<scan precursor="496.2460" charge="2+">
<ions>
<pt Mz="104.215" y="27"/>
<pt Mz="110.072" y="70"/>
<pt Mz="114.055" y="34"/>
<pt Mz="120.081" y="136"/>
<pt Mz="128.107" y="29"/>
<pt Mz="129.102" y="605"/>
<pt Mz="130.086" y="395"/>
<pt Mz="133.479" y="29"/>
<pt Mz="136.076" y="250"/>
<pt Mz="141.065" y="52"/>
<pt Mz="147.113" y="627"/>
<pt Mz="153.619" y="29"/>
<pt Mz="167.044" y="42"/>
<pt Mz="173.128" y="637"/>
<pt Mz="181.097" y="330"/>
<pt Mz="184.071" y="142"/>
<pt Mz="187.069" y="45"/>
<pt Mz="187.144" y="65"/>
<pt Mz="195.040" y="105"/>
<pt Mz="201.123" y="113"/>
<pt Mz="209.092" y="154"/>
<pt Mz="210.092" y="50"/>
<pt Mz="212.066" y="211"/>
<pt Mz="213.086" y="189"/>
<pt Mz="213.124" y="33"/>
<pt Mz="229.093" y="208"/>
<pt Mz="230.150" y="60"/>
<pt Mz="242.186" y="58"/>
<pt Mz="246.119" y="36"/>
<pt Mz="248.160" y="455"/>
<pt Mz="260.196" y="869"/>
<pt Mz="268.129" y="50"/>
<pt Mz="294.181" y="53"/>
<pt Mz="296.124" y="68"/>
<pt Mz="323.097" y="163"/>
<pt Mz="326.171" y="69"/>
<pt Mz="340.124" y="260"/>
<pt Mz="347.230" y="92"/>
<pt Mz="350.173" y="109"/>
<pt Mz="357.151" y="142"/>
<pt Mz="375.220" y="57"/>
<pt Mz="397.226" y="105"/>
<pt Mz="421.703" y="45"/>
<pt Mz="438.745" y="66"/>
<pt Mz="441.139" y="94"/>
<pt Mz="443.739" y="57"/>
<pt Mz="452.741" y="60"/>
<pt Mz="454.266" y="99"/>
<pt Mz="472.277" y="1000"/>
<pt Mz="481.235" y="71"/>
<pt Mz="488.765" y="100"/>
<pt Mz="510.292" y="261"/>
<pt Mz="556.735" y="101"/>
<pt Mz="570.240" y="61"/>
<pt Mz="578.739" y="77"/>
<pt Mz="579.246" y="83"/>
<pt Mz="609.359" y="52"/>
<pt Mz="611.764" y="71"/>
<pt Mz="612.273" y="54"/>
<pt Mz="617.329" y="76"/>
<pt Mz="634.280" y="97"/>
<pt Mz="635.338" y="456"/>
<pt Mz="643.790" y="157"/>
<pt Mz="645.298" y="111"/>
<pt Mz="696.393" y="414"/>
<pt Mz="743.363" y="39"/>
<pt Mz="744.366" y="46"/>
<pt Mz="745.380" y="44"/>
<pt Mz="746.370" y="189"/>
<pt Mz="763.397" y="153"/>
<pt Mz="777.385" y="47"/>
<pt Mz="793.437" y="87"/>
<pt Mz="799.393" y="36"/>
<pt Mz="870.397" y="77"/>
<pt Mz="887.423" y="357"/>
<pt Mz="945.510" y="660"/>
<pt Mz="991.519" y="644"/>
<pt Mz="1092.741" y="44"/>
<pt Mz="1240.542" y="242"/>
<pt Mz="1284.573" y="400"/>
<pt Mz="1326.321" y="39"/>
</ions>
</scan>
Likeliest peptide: NNQYPDLK (very high, 99%)
PTMs: none
Theoretical neutral mass: 990.4771 Da
Matched intensity: 41%
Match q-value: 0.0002
Labelled peaks:
mz,ion
129.102,y1-18
130.086,y1-17
136.076,immonium Y
147.113,y1
212.066,b2-17
229.093,b2
242.186,y2-18
260.196,y2
326.171,int(PDL)
340.124,b3-17
357.151,b3
375.220,y3
454.266,y4-18
472.277,y4
617.329,y5-18
635.338,y5
745.380,y6-18
746.370,y6-17
763.397,y6

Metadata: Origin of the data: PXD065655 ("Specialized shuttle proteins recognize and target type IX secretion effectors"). Taxonomy: Flavobacterium johnsoniae. Sample details: strain: CJ1827 (streptomycin-resistant derivative of ATCC 17061); material: cell lysate; medium: Casitone Yeast Extract (CYE); extract: anti-GFP co-immunoprecipitation after DSSO cross-linking. Digestion enzyme: trypsin. Which instrument? Q Exactive Plus. Multiply charged fragments may be listed at their singly charged m/z, since the data were charge-deconvoluted.